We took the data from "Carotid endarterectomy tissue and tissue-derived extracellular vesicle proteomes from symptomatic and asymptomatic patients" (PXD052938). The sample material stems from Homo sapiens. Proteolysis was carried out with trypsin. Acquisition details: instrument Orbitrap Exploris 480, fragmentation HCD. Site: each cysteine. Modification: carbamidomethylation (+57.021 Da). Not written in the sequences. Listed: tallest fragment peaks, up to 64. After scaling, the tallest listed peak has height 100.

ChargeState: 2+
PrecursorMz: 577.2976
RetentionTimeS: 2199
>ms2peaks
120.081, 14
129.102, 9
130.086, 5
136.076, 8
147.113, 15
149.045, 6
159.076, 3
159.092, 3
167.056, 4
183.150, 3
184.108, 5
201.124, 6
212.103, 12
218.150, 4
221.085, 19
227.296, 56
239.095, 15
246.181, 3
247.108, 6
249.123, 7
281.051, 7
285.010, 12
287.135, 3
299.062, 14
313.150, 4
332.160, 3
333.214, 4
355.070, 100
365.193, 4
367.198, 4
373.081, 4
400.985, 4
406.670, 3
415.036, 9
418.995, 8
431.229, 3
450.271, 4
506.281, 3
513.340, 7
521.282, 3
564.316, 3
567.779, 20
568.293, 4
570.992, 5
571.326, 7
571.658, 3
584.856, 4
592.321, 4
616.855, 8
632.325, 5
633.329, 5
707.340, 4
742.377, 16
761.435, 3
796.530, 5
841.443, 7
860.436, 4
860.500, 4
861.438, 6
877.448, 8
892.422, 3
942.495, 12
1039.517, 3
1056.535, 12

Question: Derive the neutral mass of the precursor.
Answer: In daltons, 1152.581, from (m/z − 1.00728) × 2.

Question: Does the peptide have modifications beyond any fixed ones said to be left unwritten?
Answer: Nope.

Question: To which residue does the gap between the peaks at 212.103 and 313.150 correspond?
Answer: A residue mass of 101.048, that of threonine (T), matches the observed gap of 101.047.

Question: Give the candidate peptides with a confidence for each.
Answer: PNTVYEFGVK
Est. probability: 99%

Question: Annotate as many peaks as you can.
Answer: {"120.081": "F immonium", "129.102": "y1-H2O", "130.086": "y1-NH3", "136.076": "Y immonium", "147.113": "y1", "184.108": "a2", "212.103": "b2", "246.181": "y2", "313.150": "b3", "450.271": "y4", "568.293": "precursor-H2O^2+", "742.377": "y6", "841.443": "y7", "942.495": "y8", "1039.517": "y9-NH3", "1056.535": "y9"}

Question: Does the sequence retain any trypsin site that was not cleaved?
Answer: No, none.